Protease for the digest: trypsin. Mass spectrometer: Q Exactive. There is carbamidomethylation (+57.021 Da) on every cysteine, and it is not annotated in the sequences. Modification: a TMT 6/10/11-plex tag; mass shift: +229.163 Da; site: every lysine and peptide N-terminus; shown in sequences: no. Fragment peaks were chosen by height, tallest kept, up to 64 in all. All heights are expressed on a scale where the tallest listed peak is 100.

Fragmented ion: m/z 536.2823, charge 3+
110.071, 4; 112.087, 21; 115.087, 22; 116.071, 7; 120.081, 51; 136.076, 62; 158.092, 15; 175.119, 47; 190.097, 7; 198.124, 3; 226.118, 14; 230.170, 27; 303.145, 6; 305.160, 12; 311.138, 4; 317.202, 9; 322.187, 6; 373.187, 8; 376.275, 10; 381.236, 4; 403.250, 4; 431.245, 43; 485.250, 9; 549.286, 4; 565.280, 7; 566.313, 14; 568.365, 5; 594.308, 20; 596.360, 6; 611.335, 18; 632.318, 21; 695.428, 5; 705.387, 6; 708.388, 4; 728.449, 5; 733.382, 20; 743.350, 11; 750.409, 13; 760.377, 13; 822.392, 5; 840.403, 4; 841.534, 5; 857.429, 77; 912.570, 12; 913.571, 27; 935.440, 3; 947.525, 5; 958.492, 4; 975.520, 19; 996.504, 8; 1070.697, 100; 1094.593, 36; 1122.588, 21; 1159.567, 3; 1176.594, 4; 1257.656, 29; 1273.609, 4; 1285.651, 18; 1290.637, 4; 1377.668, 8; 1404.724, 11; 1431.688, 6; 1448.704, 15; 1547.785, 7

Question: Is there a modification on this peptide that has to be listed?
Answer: Negative.

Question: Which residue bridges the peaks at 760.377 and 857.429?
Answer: The residue matching the gap of 97.052 is proline (P), residue mass 97.053.

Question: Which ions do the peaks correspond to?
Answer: 175.119 = y1; 322.187 = y2; 485.250 = y3; 632.318 = y4; 760.377 = y5; 857.429 = y6; 1176.594 = y8; 1290.637 = y9; 317.202 = b1; 431.245 = b2; 594.308 = b3; 750.409 = b4; 975.520 = b6; 1122.588 = b7; 1285.651 = b8; 158.092 = y1-NH3; 305.160 = y2-NH3; 743.350 = y5-NH3; 840.403 = y6-NH3; 996.504 = y7-NH3; 1159.567 = y8-NH3; 1273.609 = y9-NH3; 733.382 = b4-NH3; 958.492 = b6-NH3; 403.250 = a2; 566.313 = a3; 947.525 = a6; 1094.593 = a7; 1257.656 = a8; 198.124 = internal-PQ-CO; 226.118 = internal-PQ; 311.138 = internal-FY; 373.187 = internal-PQF; 112.087 = imm(R-NH3); 120.081 = imm(F); 136.076 = imm(Y); 230.170 = whole tag

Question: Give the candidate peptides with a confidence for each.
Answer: SNYRPQFYFR
Confidence in the match: 0.99
Also possible: n/a

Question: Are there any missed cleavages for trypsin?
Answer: None present.